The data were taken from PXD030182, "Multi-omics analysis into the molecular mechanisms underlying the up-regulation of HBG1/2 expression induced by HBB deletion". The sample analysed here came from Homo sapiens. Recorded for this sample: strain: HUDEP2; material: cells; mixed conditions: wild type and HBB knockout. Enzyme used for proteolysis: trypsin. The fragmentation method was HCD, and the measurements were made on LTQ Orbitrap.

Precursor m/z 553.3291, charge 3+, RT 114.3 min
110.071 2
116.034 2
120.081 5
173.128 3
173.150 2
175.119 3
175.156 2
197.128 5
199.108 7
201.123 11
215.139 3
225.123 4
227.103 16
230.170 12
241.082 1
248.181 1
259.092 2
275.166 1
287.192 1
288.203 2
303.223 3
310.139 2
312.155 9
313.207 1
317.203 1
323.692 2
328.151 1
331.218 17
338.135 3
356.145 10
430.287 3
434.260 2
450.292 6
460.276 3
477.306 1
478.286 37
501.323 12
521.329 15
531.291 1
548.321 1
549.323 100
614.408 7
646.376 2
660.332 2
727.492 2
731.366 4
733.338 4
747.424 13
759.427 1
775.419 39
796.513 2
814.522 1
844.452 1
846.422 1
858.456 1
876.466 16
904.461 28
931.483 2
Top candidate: [TMT6plex]-SLAILSLAENEIR
Assignment confidence: very likely, 90%
Mods: a TMT 6/10/11-plex tag on the N-terminus; Elemental formula: C70[13C]4H129N18[15N]O23; Share of listed intensity explained: 12%
Annotated peaks: y1 at 175.119, whole tag at 230.170, y2 at 288.203, b1 at 317.203, b2 at 430.287, b3 at 501.323, y4 at 531.291, b4 at 614.408, y5 at 660.332, b5 at 727.492, y6 at 731.366, b6-H2O at 796.513, b6 at 814.522, y7 at 844.452, y8 at 931.483